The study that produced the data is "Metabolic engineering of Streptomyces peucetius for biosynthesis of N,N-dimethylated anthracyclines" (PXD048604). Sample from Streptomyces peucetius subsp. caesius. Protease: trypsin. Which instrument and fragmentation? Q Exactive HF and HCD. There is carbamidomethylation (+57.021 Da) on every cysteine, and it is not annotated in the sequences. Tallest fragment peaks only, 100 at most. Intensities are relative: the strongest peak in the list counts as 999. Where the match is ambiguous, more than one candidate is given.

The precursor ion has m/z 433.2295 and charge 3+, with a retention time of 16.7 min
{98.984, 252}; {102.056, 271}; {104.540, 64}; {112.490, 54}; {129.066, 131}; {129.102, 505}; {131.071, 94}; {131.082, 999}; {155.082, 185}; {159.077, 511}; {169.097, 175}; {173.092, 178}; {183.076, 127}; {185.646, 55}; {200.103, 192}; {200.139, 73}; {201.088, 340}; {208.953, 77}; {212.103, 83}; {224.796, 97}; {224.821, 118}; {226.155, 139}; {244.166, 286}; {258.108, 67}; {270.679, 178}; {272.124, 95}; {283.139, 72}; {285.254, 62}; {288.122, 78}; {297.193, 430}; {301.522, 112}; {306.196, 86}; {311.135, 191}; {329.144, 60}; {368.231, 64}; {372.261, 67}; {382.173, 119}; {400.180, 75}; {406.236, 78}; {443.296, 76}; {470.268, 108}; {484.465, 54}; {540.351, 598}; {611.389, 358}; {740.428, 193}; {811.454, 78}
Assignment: SAEAGAAEAPAKPK (prob. 99%)
PTMs: none; Molecular formula: C55H92N16O20; Calculated mass: 1296.6674 Da; Mass error: -0.5 ppm; Intensity explained: 79%; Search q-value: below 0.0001; Precursor neutral mass: 1296.667 Da; Order taken from the database: S1-A2, G5-A6, P13-K14
Assignments: 102.056 = Imm-E; 129.066 = AG internal; 129.102 = y1-H2O; 131.082 = a2; 159.077 = b2; 169.097 = AP internal; 173.092 = AE-CO internal; 183.076 = AE-H2O internal; 200.103 = AGA internal; 200.139 = AK internal; 201.088 = AE internal; 226.155 = y2-H2O; 244.166 = y2; 258.108 = EAG internal; 270.679 = y5++; 272.124 = AEA internal; 288.122 = b3; 297.193 = PAK internal; 306.196 = y6++; 329.144 = AEAG internal; 368.231 = APAK internal; 372.261 = y3; 406.236 = y8++; 443.296 = y4; 470.268 = y10++; 540.351 = y5; 611.389 = y6; 740.428 = y7; 811.454 = y8